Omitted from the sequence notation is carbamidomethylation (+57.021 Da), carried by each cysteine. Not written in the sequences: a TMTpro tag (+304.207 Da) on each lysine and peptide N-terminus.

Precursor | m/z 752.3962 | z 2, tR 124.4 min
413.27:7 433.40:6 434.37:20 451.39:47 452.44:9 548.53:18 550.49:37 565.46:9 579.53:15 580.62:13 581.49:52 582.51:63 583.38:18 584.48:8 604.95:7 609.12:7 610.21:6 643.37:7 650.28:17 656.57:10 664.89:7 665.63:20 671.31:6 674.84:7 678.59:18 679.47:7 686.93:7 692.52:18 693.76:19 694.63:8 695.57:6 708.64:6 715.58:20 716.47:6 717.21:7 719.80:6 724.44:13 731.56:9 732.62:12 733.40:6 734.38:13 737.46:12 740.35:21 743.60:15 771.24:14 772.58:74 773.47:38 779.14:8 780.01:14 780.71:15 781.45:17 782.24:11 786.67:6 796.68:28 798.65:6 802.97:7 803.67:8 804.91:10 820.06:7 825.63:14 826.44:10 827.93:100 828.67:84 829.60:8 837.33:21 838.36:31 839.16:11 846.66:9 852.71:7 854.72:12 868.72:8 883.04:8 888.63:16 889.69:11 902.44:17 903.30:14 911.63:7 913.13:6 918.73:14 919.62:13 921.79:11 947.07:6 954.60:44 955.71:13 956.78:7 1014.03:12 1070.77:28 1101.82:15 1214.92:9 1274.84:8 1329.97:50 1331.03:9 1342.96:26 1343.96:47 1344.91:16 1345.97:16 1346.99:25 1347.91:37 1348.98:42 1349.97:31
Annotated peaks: 434.37 = b1+; 550.49 = y4+; 565.46 = b2+; 678.59 = b3+; 743.60 = prec-H2O++; 825.63 = b4+; 954.60 = b5+; 955.71 = b5+ iso1; 1070.77 = y8+; 1101.82 = b6+; 1214.92 = b7+; 1329.97 = b8+; 1331.03 = b8+ iso1
Candidate: EMLFEFIDR (90%)
PTMs: only the fixed ones; Monoisotopic mass: 1502.7764 Da; Intensity explained: 16%; Bond coverage: 8 of 8; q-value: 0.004; Organism: Homo sapiens; Measured neutral mass: 1502.778 Da; Residues the ladder does not order: none

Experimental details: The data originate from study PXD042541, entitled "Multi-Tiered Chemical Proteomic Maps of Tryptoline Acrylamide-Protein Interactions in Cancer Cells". Biological source: Homo sapiens. Sample conditions: strain: Ramos; material: cells. The digest was prepared with trypsin. Fragmentation was carried out by CID. Low-resolution MS/MS; allow 0.5 m/z on fragment masses.